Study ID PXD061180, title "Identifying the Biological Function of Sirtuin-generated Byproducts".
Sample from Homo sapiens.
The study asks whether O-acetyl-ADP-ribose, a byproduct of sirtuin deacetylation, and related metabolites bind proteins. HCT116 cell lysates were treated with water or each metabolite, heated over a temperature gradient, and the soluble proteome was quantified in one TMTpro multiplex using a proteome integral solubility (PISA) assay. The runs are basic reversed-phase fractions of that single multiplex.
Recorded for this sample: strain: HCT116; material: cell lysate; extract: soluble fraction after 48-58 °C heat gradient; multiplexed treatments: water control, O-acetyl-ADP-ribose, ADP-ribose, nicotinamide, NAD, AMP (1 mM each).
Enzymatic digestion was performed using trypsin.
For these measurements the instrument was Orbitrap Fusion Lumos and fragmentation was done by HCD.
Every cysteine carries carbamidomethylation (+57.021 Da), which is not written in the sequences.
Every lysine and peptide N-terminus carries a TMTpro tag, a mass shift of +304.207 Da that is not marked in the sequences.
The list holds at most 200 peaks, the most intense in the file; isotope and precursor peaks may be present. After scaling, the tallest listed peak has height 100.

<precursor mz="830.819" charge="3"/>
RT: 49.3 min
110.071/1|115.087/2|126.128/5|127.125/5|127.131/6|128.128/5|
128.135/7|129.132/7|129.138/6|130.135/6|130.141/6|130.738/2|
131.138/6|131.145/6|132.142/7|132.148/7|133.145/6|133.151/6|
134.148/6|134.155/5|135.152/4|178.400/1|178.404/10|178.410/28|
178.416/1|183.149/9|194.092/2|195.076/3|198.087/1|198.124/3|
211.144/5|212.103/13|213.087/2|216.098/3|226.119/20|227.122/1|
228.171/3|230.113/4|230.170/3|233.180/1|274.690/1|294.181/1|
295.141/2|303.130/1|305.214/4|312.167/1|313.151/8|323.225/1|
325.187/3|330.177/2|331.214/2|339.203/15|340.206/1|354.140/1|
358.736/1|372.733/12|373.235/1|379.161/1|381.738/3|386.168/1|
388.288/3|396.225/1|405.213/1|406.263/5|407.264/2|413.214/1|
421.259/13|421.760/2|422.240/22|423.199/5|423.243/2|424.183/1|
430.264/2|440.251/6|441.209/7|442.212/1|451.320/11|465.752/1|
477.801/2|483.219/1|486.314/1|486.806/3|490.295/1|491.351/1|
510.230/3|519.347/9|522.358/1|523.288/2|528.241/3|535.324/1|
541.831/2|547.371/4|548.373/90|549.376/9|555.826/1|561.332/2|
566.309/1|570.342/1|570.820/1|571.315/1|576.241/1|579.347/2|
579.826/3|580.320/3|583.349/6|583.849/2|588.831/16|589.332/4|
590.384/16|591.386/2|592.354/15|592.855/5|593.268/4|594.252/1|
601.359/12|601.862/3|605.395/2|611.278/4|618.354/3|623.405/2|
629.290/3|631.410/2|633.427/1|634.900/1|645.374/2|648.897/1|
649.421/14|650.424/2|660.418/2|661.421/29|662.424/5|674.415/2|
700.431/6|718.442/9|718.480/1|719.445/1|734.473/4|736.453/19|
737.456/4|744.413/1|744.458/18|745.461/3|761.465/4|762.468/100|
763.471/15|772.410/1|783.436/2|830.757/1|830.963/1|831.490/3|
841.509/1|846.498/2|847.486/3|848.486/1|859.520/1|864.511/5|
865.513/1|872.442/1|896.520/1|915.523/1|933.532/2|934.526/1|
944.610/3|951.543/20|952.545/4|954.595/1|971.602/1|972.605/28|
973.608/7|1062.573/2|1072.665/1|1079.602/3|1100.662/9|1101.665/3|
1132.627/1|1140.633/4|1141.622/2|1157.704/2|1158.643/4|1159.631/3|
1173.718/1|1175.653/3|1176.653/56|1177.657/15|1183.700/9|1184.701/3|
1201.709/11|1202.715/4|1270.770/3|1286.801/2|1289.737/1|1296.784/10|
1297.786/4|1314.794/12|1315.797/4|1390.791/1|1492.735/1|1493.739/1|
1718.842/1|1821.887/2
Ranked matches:
1. TIAATPIQTLPQSQSTPK - 99%
PTMs: only the fixed ones; Elemental formula: C98[13C]14H190N24[15N]4O34; Matched intensity: 75%; Bond coverage: 17 of 17; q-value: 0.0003; Protein match: POU domain, class 2, transcription factor 1 (POU2F1, P14859); Location: 255-272; Organism: Homo sapiens
Peak identities:
y(1) 451.32
y(2) 548.37
y(2)^2+ 274.69
y(3) 649.42
y(4) 736.45
y(5) 864.51
y(6) 951.54
y(7) 1079.60
y(8) 1176.65
y(8)^2+ 588.83
y(9) 1289.74
y(9)^2+ 645.37
y(10) 1390.79
y(14)^2+ 915.52
b(1) 406.26
b(2) 519.35
b(3) 590.38
b(4) 661.42
b(5) 762.47
b(6) 859.52
b(7) 972.61
b(8) 1100.66
b(9) 1201.71
b(10) 1314.79
y(3)-H2O 631.41
y(4)-H2O 718.44
y(5)-H2O 846.50
y(5)-NH3 847.49
y(6)-H2O 933.53
y(7)-NH3 1062.57
y(8)-H2O 1158.64
y(8)-NH3 1159.63
y(8)-H2O^2+ 579.83
y(8)-NH3^2+ 580.32
b(5)-H2O 744.46
b(6)-H2O 841.51
b(7)-H2O 954.60
b(9)-H2O 1183.70
b(10)-H2O 1296.78
a(2) 491.35
a(4) 633.43
a(5) 734.47
a(7) 944.61
a(8) 1072.67
a(9) 1173.72
a(10) 1286.80
internal-PI-CO 183.15
internal-QS-H2O 198.09
internal-PQ-CO 198.12
internal-PI 211.14
internal-QT-H2O 212.10
internal-QS 216.10
internal-PQ 226.12
internal-QT 230.11
internal-PQS-H2O 295.14
internal-SQS 303.13
internal-PQS 313.15
internal-PIQ 339.20
internal-TPIQ 440.25
internal-PQSQ 441.21
internal-PQSQS 528.24
internal-PQSQST 629.29
cleaved tag 305.21
tag reporter 126.13
tag reporter 127.13
tag reporter 127.13
tag reporter 128.13
tag reporter 128.14
tag reporter 129.13
tag reporter 129.14
tag reporter 130.14
tag reporter 130.14
tag reporter 131.14
tag reporter 131.15
tag reporter 132.14
tag reporter 132.15
tag reporter 133.15
tag reporter 133.15
tag reporter 134.15
tag reporter 134.16
tag reporter 135.15
internal-PQ iso1 227.12
internal-PIQ iso1 340.21
b(1) iso1 407.26
internal-PQSQ iso1 442.21
y(2) iso1 549.38
y(8)^2+ iso1 589.33
b(3) iso1 591.39
y(3) iso1 650.42
b(4) iso1 662.42
y(4)-H2O iso1 719.45
y(4) iso1 737.46
b(5)-H2O iso1 745.46
b(5) iso1 763.47
y(5)-NH3 iso1 848.49
y(5) iso1 865.51
y(6) iso1 952.55
b(7) iso1 973.61
b(8) iso1 1101.67
y(8) iso1 1177.66
b(9)-H2O iso1 1184.70
b(9) iso1 1202.72
b(10)-H2O iso1 1297.79
b(10) iso1 1315.80